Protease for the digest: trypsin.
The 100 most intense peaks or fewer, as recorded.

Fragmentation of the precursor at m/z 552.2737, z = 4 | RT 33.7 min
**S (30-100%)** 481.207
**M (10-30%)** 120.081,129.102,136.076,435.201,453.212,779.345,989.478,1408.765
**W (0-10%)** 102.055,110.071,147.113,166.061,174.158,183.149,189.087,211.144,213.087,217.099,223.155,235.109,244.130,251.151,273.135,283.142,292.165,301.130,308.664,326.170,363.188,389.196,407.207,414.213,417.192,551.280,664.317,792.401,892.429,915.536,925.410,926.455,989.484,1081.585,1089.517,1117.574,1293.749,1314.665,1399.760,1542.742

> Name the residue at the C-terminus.
Lysine, written K.

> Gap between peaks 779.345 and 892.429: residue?
That is a gap of 113.084, so it matches leucine or isoleucine (L/I) (residue mass 113.084).

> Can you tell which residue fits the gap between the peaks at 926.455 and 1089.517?
Observed 163.062, residue mass 163.063, matched to tyrosine (Y).

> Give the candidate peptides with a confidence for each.
  YHLHIDFYKPIDTEASEK | very strong, 99%

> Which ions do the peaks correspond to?
102.055 → imm. E
110.071 → imm. H
120.081 → imm. F
129.102 → y1-18
136.076 → imm. Y
147.113 → y1
273.135 → a2
301.130 → b2
326.170 → internal PID
363.188 → y3
414.213 → b3
664.317 → y6
779.345 → y7
892.429 → y8
926.455 → b7
989.478 → y9
1089.517 → b8
1117.574 → y10
1314.665 → b10
1542.742 → y13

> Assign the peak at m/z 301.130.
Assignment for m/z 301.130: b2, i.e. the first 2 residues (YH), charge 1+.